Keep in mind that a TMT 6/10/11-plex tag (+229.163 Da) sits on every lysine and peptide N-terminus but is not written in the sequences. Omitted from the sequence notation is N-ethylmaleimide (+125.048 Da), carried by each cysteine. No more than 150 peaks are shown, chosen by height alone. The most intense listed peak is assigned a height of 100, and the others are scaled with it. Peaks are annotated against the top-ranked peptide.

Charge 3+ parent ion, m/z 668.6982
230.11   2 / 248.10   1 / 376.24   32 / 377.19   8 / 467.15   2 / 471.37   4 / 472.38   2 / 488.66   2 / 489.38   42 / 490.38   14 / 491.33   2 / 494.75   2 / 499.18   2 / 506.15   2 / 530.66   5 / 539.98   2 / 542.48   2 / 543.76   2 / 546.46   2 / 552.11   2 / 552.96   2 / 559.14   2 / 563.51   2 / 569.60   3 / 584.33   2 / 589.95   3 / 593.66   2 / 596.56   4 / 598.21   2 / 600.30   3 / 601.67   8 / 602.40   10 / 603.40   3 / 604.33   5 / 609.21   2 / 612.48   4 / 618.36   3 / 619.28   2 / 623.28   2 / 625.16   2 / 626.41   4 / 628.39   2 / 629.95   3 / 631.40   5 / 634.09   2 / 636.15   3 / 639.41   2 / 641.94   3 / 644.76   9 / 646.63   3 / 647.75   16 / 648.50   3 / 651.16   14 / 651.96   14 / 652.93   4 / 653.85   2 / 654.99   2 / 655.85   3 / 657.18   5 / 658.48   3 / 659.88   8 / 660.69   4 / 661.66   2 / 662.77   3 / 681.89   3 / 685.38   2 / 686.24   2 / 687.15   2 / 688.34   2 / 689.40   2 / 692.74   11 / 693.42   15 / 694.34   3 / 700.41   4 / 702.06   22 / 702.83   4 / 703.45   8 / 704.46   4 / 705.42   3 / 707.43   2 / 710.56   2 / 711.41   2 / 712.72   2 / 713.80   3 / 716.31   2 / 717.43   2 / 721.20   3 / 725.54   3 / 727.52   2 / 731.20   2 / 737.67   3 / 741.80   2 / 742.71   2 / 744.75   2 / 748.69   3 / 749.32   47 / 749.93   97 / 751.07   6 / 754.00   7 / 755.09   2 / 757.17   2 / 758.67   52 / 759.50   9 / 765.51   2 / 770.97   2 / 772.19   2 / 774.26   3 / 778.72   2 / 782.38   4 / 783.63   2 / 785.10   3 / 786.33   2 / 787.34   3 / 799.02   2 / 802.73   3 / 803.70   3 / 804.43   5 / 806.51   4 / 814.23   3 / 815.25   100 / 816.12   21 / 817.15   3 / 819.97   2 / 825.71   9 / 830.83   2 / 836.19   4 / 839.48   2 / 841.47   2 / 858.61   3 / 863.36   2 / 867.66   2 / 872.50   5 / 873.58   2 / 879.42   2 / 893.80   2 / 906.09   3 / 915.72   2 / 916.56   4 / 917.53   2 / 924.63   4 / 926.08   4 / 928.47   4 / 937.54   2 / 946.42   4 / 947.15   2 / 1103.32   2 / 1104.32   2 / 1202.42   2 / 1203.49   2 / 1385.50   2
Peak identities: y1 = 376.24, y2 = 489.38, y3 = 602.40, y4 = 703.45, b10 2+ = 651.16, b11 2+ = 702.06, b12 2+ = 758.67, b13 2+ = 815.25, b11-H2O 2+ = 692.74, b12-H2O 2+ = 749.32, b9 2+ or y9 2+ = 601.67, y1 M+1 = 377.19, y2 M+1 = 490.38, y3 M+1 = 603.40, y4 M+1 = 704.46
Peptide matches:
#1 ASGCEGEDVVTLLK, fairly confident, 90%
Modified residues: only the fixed ones
Chemical formula: C81[13C]8H148N18[15N]2O29S
Precursor error: +3.8 ppm
Share of listed intensity explained: 42%
Cleavages seen: 4 of 13
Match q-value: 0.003
Species: Mus musculus
Observed mass: 2003.073 Da

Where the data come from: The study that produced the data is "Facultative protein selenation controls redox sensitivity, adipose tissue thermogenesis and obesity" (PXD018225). The analysed material came from Mus musculus. Proteins were cut into peptides with trypsin. Spectra were recorded on LTQ Orbitrap Velos using CID fragmentation. MS2 resolution: low (0.5 m/z tolerance).